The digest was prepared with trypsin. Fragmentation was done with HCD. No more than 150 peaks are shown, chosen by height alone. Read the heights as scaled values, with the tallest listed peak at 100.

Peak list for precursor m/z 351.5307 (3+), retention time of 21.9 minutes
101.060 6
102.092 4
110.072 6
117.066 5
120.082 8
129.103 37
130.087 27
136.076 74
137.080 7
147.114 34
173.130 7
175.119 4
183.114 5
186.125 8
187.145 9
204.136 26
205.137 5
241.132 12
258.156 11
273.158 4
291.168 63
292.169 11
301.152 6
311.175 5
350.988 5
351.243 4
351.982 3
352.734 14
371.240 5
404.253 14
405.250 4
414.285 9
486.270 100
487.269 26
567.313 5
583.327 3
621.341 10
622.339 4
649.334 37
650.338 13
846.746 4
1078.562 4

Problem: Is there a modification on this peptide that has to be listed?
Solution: Nope.

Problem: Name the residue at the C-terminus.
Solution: Lysine, K.

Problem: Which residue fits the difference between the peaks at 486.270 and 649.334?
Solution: Gap of 163.064 observed, consistent with residue mass 163.063 for tyrosine (Y).

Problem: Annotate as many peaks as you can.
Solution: [(147.114, "y(1)"), (204.136, "y(2)"), (291.168, "y(3)"), (404.253, "y(4)"), (567.313, "y(5)"), (258.156, "b(2)"), (371.240, "b(3)"), (186.125, "b(3)^2"), (486.270, "b(4)"), (649.334, "b(5)"), (129.103, "y(1)-18"), (130.087, "y(1)-17"), (273.158, "y(3)-18"), (241.132, "b(2)-17"), (621.341, "a(5)"), (136.076, "immonium Y"), (137.080, "immonium Y isotope"), (205.137, "y(2) isotope"), (292.169, "y(3) isotope"), (487.269, "b(4) isotope"), (622.339, "a(5) isotope"), (650.338, "b(5) isotope")]

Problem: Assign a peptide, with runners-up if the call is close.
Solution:
#1 TRLDYLSGK [99%]

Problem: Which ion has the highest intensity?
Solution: m/z 486.270 = b(4); the first 4 residues (TRLD), charge 1+.

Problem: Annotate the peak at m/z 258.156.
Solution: It is b(2) at m/z 258.156: the first 2 residues (TR), charge 1+.

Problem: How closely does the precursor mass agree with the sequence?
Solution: theoretical_mz=351.5293; error=+3.9 ppm.